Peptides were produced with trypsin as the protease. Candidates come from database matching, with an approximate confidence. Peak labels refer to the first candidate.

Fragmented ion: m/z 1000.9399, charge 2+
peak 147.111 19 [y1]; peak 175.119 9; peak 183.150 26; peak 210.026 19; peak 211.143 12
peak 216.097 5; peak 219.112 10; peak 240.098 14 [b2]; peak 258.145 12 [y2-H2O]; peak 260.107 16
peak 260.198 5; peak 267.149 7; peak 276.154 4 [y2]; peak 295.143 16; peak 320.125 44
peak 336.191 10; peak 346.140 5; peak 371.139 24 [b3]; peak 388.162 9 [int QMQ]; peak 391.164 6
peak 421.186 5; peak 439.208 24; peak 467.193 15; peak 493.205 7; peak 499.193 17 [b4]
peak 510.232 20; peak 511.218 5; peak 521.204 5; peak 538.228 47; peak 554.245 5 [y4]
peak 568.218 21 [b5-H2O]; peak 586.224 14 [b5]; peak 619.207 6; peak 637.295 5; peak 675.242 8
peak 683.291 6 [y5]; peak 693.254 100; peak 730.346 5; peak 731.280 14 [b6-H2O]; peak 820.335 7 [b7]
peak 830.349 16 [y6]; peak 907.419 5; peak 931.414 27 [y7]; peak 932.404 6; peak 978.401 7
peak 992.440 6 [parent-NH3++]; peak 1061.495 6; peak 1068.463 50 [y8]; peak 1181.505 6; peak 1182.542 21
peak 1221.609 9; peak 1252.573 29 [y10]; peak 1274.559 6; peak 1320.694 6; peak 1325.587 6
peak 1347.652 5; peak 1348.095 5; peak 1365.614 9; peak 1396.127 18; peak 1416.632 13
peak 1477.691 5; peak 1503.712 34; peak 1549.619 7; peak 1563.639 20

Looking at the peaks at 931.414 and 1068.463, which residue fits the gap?
The residue mass of histidine (H) is 137.059, which matches the gap of 137.049.

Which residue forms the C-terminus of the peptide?
K, lysine.

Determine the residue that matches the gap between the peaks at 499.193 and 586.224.
gap=87.031; residue=serine (S); residue mass=87.032

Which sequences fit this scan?
(pyro)-QQMQSYALHTFEDYEK (confidence 0.99)

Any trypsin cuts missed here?
None.

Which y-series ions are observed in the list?
y1, y2, y4, y5, y6, y7, y8 and y10.

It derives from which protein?
COP9 signalosome complex subunit 1 (SMACR_02267, A0A8S8ZEI0), residues 397 to 412.